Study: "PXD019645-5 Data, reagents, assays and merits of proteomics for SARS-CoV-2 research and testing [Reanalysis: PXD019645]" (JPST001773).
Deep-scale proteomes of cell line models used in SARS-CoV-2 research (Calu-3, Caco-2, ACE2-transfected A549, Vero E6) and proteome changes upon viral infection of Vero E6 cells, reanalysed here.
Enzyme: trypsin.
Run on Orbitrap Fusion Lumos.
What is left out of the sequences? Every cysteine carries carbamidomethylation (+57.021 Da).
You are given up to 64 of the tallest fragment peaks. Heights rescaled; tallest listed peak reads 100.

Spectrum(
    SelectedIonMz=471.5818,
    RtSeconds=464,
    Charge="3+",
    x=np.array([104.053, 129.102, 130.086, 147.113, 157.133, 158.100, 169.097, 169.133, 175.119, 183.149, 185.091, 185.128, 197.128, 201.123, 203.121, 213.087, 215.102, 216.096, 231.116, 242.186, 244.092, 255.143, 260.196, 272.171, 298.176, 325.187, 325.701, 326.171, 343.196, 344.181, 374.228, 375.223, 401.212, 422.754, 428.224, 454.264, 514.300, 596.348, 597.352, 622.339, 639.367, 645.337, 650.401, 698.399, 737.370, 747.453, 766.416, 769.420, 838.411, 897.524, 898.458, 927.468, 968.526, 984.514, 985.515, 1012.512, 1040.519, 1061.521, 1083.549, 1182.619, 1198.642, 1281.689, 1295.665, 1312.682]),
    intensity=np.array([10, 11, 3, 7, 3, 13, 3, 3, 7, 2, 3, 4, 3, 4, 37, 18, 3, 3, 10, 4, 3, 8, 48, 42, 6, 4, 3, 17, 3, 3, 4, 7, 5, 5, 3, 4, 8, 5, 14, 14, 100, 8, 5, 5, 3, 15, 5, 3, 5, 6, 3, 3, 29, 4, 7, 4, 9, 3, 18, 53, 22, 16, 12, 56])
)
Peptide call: MVVDLTDPNRPR
How sure: 99%
Not ruled out: none
Mods: none; Calculated mass: 1411.7242 Da; Precursor mass error: -0.4 ppm; Explained intensity: 51%; Bond coverage: 8 of 11; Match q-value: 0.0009; Precursor neutral mass: 1411.724 Da
Peak identities: imm. M = 104.053; y1 = 175.119; internal DP-CO = 185.091; a2 = 203.121; internal DP = 213.087; internal VD = 215.102; b2 = 231.116; y2-NH3 = 255.143; y2 = 272.171; y7^2+ = 428.224; y5-NH3 = 622.339; y5 = 639.367; y6-NH3 = 737.370; y7-NH3 = 838.411; y8 = 968.526; y9 = 1083.549; y10 = 1182.619; y11 = 1281.689